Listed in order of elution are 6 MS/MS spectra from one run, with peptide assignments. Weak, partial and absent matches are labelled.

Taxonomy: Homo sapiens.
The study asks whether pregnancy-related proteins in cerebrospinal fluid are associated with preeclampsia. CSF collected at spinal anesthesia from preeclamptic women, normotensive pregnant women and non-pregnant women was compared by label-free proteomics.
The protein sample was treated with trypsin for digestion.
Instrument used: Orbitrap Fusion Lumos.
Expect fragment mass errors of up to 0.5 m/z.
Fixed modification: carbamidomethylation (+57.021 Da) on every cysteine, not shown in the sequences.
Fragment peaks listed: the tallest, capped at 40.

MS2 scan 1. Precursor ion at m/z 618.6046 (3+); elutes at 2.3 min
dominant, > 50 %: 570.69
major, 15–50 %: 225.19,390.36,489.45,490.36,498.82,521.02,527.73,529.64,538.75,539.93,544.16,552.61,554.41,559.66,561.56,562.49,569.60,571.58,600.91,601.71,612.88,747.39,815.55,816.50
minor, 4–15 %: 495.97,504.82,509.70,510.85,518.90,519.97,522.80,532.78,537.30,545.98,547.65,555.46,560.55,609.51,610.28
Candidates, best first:
1. SHHQDGSDNEEEVSKR	90%
Modifications: none
Matched intensity: 20%
Bonds covered: 5 of 15
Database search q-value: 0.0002
Source protein: Proenkephalin-A (PENK, P01210)
Location: 170-185
Residues the ladder does not order: S1-H2, H3-D8, N9-E10, S14-R16
Fragment matches:
m/z 815.55: y14²⁺
m/z 225.19: b2
m/z 554.41: b10²⁺
m/z 489.45: y4
m/z 612.88: parent-H2O³⁺
m/z 390.36: y3
m/z 495.97: y8²⁺

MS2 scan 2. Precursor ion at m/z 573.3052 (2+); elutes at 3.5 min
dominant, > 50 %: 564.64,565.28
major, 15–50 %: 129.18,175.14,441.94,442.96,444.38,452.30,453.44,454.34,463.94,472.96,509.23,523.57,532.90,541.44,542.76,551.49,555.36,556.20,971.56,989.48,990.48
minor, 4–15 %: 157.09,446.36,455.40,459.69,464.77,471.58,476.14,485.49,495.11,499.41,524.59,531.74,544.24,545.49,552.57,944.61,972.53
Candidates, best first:
1. RQGAQVTTER	90%
Modifications: none
Matched intensity: 39%
Bonds covered: 3 of 9
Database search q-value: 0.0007
Residues the ladder does not order: Q2-Q5, V6-E9
Fragment matches:
m/z 564.64: parent-H2O²⁺
m/z 565.28: parent-NH3²⁺
m/z 175.14: y1
m/z 541.44: b5
m/z 989.48: y9
m/z 971.56: b9
m/z 129.18: a1
m/z 990.48: y9+i
m/z 972.53: b9+i
m/z 157.09: y1-H2O

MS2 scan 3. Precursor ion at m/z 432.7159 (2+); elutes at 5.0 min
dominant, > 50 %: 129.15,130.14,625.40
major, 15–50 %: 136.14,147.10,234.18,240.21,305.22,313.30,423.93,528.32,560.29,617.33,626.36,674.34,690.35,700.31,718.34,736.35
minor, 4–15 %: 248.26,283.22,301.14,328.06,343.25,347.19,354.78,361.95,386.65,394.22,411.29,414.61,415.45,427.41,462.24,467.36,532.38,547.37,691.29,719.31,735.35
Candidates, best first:
1. KQDMNTK	65%
2. another sequence or form	35%
Fragment matches:
m/z 129.15: y1-H2O
m/z 147.10: y1
m/z 423.93: parent-H2O²⁺
m/z 718.34: b6
m/z 617.33: b5
m/z 690.35: a6
m/z 240.21: b2-NH3
m/z 700.31: b6-H2O
m/z 736.35: y6
m/z 248.26: y2

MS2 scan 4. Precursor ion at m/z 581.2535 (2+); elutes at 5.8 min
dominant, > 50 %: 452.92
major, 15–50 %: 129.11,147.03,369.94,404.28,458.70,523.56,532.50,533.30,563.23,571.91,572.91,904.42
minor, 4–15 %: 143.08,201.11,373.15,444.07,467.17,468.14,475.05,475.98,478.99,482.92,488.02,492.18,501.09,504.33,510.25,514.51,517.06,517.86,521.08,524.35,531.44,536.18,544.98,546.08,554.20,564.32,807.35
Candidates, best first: not identified

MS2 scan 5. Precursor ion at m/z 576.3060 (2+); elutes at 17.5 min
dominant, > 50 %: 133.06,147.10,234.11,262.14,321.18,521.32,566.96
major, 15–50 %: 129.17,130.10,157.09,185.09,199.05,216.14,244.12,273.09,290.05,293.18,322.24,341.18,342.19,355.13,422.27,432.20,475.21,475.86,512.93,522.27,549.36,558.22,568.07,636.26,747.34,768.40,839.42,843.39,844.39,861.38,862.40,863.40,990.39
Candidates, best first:
1. ALQATVGNSYK	90%
Modifications: none
Matched intensity: 22%
Bonds covered: 4 of 10
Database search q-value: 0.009
Source protein: Lysosome-associated membrane glycoprotein 1 (LAMP1, P11279)
Location: 327-337
Residues the ladder does not order: A1-L2, T5-Y10
Fragment matches:
m/z 566.96: parent-H2O²⁺
m/z 147.10: y1
m/z 129.17: y1-H2O
m/z 839.42: y8
m/z 157.09: a2
m/z 768.40: y7
m/z 185.09: b2
m/z 293.18: y2-NH3

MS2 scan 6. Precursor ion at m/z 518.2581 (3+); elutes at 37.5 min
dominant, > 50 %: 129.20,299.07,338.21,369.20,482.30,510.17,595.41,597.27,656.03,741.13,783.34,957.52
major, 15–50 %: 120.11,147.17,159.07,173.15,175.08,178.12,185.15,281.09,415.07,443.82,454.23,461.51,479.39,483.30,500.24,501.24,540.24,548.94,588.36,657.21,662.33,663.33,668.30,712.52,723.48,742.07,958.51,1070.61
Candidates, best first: unknown